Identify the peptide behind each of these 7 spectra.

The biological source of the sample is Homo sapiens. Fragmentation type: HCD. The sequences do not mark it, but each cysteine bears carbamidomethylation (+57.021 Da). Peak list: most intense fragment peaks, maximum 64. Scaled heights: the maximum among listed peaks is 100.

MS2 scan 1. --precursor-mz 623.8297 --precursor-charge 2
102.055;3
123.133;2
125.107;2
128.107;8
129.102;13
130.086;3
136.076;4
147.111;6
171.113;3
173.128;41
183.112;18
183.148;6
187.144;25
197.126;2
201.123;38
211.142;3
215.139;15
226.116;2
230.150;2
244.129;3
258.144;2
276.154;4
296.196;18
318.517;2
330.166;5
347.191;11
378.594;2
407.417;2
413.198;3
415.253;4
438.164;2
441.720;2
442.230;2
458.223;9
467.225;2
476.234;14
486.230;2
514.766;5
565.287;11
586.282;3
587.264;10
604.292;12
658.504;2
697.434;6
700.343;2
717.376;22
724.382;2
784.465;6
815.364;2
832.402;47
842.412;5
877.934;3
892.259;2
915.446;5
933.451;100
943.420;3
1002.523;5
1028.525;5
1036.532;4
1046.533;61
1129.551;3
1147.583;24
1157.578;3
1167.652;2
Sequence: VTLTDLQEAEK, 99%
Bonds covered: 10 of 10 | Source protein: Protein phosphatase 1 regulatory subunit 12A (PPP1R12A, O14974) | Position in protein: 699-709 | Taxon: Homo sapiens | Precursor neutral mass: 1245.645 Da
Marked peaks: imm(E) = 102.055 | y1-H2O+ = 129.102 | y1-NH3+ = 130.086 | y1+ = 147.111 | a2+ = 173.128 | b2-H2O+ = 183.112 | TL-CO internal = 187.144 | TL-H2O internal = 197.126 | b2+ = 201.123 | TL internal = 215.139 | y2-H2O+ = 258.144 | y2+ = 276.154 | b3-H2O+ = 296.196 | y3-NH3+ = 330.166 | y3+ = 347.191 | b4+ = 415.253 | LQEA internal = 442.230 | y4-H2O+ = 458.223 | y8++ = 467.225 | y4+ = 476.234 | y9-H2O++ = 514.766 | y10-H2O++ = 565.287 | y5-H2O+ = 586.282 | y5-NH3+ = 587.264 | y5+ = 604.292 | y6-NH3+ = 700.343 | y6+ = 717.376 | y7+ = 832.402 | y8-H2O+ = 915.446 | y8+ = 933.451 | y9-H2O+ = 1028.525 | y9+ = 1046.533 | y10+ = 1147.583

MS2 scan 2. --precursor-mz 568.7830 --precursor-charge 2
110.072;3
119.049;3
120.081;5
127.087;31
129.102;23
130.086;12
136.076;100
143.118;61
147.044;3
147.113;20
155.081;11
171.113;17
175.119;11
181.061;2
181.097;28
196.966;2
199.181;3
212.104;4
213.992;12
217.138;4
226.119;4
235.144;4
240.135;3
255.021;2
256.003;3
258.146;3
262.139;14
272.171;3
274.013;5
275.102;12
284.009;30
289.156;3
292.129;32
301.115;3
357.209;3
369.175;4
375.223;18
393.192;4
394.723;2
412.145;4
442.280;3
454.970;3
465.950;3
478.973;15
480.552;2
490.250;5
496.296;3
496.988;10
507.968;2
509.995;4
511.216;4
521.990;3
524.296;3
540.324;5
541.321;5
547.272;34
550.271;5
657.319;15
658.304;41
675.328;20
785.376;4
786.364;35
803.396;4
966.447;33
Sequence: AVYQQGDLDK, 99%
Bonds covered: 7 of 9 | Source protein: Prolyl 4-hydroxylase subunit alpha-1 (P4HA1, P13674) | Position in protein: 214-223 | Taxon: Homo sapiens | Precursor neutral mass: 1135.551 Da
Marked peaks: y1-H2O+ = 129.102 | y1-NH3+ = 130.086 | imm(Y) = 136.076 | a2+ = 143.118 | y1+ = 147.113 | b2+ = 171.113 | y2+ = 262.139 | YQ internal = 292.129 | QGD internal = 301.115 | y3-H2O+ = 357.209 | y3+ = 375.223 | y7-H2O++ = 393.192 | y4+ = 490.250 | y5+ = 547.272 | y6-H2O+ = 657.319 | y6-NH3+ = 658.304 | y6+ = 675.328 | y7-H2O+ = 785.376 | y7-NH3+ = 786.364 | y8+ = 966.447

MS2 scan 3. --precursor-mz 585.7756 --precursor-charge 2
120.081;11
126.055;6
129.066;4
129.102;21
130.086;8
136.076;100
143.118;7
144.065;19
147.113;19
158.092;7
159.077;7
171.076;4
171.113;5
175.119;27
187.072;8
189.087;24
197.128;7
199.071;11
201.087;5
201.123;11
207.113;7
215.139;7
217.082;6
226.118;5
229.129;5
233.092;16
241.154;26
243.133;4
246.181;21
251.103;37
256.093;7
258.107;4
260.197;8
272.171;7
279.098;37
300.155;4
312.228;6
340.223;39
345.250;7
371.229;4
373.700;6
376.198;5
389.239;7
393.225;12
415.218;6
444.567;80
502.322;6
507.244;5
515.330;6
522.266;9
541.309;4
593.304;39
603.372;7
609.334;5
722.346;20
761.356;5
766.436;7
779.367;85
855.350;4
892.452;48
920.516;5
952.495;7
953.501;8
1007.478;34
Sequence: YDLGEAEFAR, 99%
Bonds covered: 8 of 9 | Source protein: Alpha-actinin-2 (ACTN2, P35609) | Position in protein: 787-796 | Taxon: Homo sapiens | Precursor neutral mass: 1169.537 Da
Marked peaks: imm(F) = 120.081 | imm(Y) = 136.076 | LG-CO internal = 143.118 | y1-NH3+ = 158.092 | GE-CO internal = 159.077 | LG internal = 171.113 | y1+ = 175.119 | GE internal = 187.072 | EA internal = 201.087 | y2-NH3+ = 229.129 | a2+ = 251.103 | GEA internal = 258.107 | b2+ = 279.098 | LGE internal = 300.155 | y3-NH3+ = 376.198 | y3+ = 393.225 | y4+ = 522.266 | y5+ = 593.304 | y6+ = 722.346 | y7-H2O+ = 761.356 | y7+ = 779.367 | y8+ = 892.452 | y9+ = 1007.478

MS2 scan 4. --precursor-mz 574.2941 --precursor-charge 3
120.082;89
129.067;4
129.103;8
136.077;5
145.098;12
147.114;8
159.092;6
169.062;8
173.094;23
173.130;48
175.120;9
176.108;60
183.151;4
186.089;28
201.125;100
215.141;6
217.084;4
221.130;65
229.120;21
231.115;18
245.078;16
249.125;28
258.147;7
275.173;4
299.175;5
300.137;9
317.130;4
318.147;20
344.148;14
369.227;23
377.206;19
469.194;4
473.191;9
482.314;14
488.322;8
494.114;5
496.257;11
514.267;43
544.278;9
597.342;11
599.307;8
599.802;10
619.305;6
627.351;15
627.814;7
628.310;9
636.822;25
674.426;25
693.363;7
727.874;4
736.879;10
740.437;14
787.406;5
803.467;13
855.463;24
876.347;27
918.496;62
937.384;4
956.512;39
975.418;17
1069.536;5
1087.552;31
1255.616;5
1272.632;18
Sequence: FTSIGQMTDLIHTEK, 99%
Bonds covered: 12 of 14 | Source protein: Prolyl 4-hydroxylase subunit alpha-1 (P4HA1, P13674) | Position in protein: 22-36 | Taxon: Homo sapiens | Precursor neutral mass: 1719.860 Da
Marked peaks: imm(F) = 120.082 | y1-H2O+ = 129.103 | y1+ = 147.114 | SI-CO internal = 173.130 | GQ internal = 186.089 | SI internal = 201.125 | TD internal = 217.084 | a2+ = 221.130 | DL internal = 229.120 | b2-H2O+ = 231.115 | b2+ = 249.125 | y2-H2O+ = 258.147 | IGQ internal = 299.175 | GQM internal = 317.130 | b3-H2O+ = 318.147 | y3+ = 377.206 | y4-H2O+ = 496.257 | y4+ = 514.267 | y9++ = 544.278 | y10-H2O++ = 599.307 | y10-NH3++ = 599.802 | y5+ = 627.351 | y11-H2O++ = 627.814 | y11-NH3++ = 628.310 | y11++ = 636.822 | y12++ = 693.363 | y13-H2O++ = 727.874 | y13++ = 736.879 | y6+ = 740.437 | y14++ = 787.406 | y7+ = 855.463 | y8+ = 956.512 | y9-H2O+ = 1069.536 | y9+ = 1087.552 | y11-NH3+ = 1255.616 | y11+ = 1272.632

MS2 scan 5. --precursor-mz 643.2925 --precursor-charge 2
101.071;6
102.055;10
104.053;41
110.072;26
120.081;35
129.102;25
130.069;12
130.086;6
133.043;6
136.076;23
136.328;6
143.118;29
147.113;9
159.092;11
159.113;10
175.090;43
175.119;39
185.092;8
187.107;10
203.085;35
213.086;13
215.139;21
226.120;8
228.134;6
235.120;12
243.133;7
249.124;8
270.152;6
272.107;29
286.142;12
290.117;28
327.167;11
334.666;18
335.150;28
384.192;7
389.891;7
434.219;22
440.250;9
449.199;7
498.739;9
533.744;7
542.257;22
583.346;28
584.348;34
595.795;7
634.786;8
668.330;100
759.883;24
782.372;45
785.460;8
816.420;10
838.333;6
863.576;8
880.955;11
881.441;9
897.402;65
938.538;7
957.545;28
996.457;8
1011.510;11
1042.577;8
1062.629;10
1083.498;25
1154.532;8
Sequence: MASVDNPHVCR, 99%
Bonds covered: 9 of 10 | Source protein: Epidermal growth factor receptor (EGFR, P00533) | Position in protein: 766-776 | Taxon: Homo sapiens | Precursor neutral mass: 1284.570 Da
Marked peaks: imm(M) = 104.053 | imm(H) = 110.072 | imm(C(cam)) = 133.043 | SV-CO internal = 159.113 | a2+ = 175.090 | y1+ = 175.119 | SV internal = 187.107 | b2+ = 203.085 | PH internal = 235.120 | b3-H2O+ = 272.107 | b3+ = 290.117 | y5++ = 334.666 | y2+ = 335.150 | y3+ = 434.219 | y7++ = 449.199 | y8++ = 498.739 | y9-NH3++ = 533.744 | y9++ = 542.257 | parent-NH3++ = 634.786 | y5+ = 668.330 | y6+ = 782.372 | y7+ = 897.402 | y8+ = 996.457 | y9+ = 1083.498 | y10+ = 1154.532

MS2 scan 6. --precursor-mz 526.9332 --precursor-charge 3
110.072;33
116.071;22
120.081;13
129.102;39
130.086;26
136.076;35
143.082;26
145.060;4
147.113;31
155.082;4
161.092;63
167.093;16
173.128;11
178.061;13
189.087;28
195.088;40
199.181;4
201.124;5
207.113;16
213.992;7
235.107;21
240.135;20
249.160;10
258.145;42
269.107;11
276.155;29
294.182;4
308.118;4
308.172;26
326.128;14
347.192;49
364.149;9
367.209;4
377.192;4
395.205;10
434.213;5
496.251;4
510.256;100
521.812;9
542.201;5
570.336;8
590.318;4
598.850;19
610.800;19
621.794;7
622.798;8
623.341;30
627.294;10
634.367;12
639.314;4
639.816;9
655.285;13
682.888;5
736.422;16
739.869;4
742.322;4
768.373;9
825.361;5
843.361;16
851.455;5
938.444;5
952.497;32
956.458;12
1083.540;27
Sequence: TSIGHMTDLIYAEK, 99%
Bonds covered: 12 of 13 | Source protein: Prolyl 4-hydroxylase subunit alpha-2 (P4HA2, O15460) | Position in protein: 25-38 | Taxon: Homo sapiens | Precursor neutral mass: 1577.778 Da
Marked peaks: imm(H) = 110.072 | y1-H2O+ = 129.102 | y1-NH3+ = 130.086 | imm(Y) = 136.076 | y1+ = 147.113 | a2+ = 161.092 | GH-CO internal = 167.093 | SI-CO internal = 173.128 | b2+ = 189.087 | GH internal = 195.088 | SI internal = 201.124 | YA-CO internal = 207.113 | YA internal = 235.107 | y2-H2O+ = 258.145 | HM internal = 269.107 | y2+ = 276.155 | IGH internal = 308.172 | GHM internal = 326.128 | y3+ = 347.192 | YAE internal = 364.149 | SIGH internal = 395.205 | b5+ = 496.251 | y4+ = 510.256 | y10++ = 610.800 | y5+ = 623.341 | b6+ = 627.294 | y11++ = 639.314 | y6+ = 736.422 | b8-H2O+ = 825.361 | b8+ = 843.361 | y7+ = 851.455 | b9-H2O+ = 938.444 | y8+ = 952.497 | b9+ = 956.458 | y9+ = 1083.540

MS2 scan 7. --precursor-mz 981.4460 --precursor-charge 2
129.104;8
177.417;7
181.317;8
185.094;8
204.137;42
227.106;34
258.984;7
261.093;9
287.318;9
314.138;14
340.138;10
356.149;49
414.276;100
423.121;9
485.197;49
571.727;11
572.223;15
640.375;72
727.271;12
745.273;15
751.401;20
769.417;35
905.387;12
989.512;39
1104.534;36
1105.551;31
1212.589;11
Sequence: (ac)-MSPEEELDGYEPEPLGK, 99%
Bonds covered: 8 of 16 | Source protein: Induced myeloid leukemia cell differentiation protein Mcl-1 (MCL1, Q07820) | Position in protein: 120-136 | Taxon: Homo sapiens | Precursor neutral mass: 1960.877 Da
Marked peaks: y1-H2O+ = 129.104 | SP internal = 185.094 | y2+ = 204.137 | PE internal = 227.106 | b2+ = 261.093 | SPE internal = 314.138 | b3-H2O+ = 340.138 | PEE internal = 356.149 | y4+ = 414.276 | PEEE internal = 485.197 | y6+ = 640.375 | b6-H2O+ = 727.271 | b6+ = 745.273 | y7-H2O+ = 751.401 | y7+ = 769.417 | y9+ = 989.512 | y10+ = 1104.534